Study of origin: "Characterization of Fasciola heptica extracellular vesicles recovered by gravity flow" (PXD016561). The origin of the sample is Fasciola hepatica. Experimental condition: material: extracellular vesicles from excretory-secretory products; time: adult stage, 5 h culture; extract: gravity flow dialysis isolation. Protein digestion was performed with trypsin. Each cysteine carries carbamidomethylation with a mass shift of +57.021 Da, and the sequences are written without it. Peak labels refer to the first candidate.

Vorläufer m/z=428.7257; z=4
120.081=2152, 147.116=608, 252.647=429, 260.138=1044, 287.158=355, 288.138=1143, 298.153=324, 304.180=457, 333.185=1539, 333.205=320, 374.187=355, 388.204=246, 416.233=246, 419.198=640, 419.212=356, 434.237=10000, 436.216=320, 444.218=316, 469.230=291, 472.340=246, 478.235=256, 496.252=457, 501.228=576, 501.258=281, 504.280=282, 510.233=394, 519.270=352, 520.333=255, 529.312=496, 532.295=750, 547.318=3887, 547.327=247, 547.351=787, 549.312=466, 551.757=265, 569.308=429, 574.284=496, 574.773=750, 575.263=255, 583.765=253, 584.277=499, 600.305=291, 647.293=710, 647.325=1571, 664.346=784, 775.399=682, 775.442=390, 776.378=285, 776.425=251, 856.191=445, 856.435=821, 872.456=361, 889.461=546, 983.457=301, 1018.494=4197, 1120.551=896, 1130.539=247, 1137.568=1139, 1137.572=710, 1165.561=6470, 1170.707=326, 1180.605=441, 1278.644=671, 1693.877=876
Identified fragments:
imm(F)	120.081
b2	304.180
b6^2	388.204
y3-H2O	416.233
b3	419.198
y3	434.237
b7-H2O^2	436.216
y4-H2O	529.312
b4	532.295
y4	547.327
b9-H2O^2	574.284
b9-NH3^2	574.773
b5	647.325
b6	775.399
b7	889.461
b8	1018.494
a9	1137.568
b9	1165.561
y9	1180.605
b10	1278.644
Best hit: FRDIDKNEFITWK (confident, 99%)
Modified residues: none; Mass error: +0.4 ppm; Explained intensity: 57%; Protein match: Rho GDP dissociation inhibitor (D915_009732, A0A2H1BV14); Organism: Fasciola hepatica; Neutral mass: 1710.874 Da